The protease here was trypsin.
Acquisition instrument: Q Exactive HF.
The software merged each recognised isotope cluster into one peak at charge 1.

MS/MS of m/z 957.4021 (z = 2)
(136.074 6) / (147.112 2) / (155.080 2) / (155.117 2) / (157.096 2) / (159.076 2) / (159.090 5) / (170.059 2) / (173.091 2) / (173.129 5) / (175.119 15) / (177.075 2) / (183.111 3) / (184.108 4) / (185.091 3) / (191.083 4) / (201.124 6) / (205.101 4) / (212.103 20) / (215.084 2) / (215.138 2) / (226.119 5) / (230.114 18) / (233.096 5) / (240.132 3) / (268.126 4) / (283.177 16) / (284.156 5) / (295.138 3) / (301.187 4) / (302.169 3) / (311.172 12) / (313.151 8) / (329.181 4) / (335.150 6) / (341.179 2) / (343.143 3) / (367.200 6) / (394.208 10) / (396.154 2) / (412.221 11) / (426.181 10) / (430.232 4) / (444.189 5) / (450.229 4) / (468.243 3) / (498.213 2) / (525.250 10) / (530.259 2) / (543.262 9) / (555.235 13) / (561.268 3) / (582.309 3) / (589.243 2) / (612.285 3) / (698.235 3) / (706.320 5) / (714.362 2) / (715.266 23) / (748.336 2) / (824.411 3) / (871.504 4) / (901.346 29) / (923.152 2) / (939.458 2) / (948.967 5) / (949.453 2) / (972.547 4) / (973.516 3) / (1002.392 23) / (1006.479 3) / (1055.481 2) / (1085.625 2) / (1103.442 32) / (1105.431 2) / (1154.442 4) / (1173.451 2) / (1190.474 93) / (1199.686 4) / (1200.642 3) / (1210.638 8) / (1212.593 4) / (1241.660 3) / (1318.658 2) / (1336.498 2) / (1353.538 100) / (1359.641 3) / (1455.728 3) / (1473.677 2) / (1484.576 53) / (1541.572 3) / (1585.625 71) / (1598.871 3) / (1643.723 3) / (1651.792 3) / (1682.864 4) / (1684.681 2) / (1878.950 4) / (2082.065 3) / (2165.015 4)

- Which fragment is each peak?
  y1 +R = 175.119; y2 +C[Carbamidomethyl] = 335.150; y3 +Y = 498.213; y4 +G = 555.235; y5 +C[Carbamidomethyl] = 715.266; y6 +W = 901.346; y7 +T = 1002.392; y8 +T = 1103.442; y9 +S = 1190.474; y10 +Y = 1353.538; y11 +M = 1484.576; y12 +T = 1585.625; y13 +V = 1684.681; b3 +AGT = 230.114; b4 +V = 329.181; b5 +T = 430.232; b6 +M = 561.268; y5-17 = 698.235; y9-17 = 1173.451; y10-17 = 1336.498; b3-18 = 212.103; b4-18 = 311.172; b5-18 = 412.221; b6-18 = 543.262; b7-18 = 706.320; a4 = 301.187; internal GT = 159.076; internal TV-28 = 173.129; internal TV-18 = 183.111; internal TV = 201.124; internal TM-28 = 205.101; internal TM-18 = 215.084; internal TM = 233.096; internal TVT = 302.169; imm(Y) = 136.074; imm(W) = 159.090

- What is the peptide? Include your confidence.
  AGTVTMYSTTWC[Carbamidomethyl]GYC[Carbamidomethyl]R, firm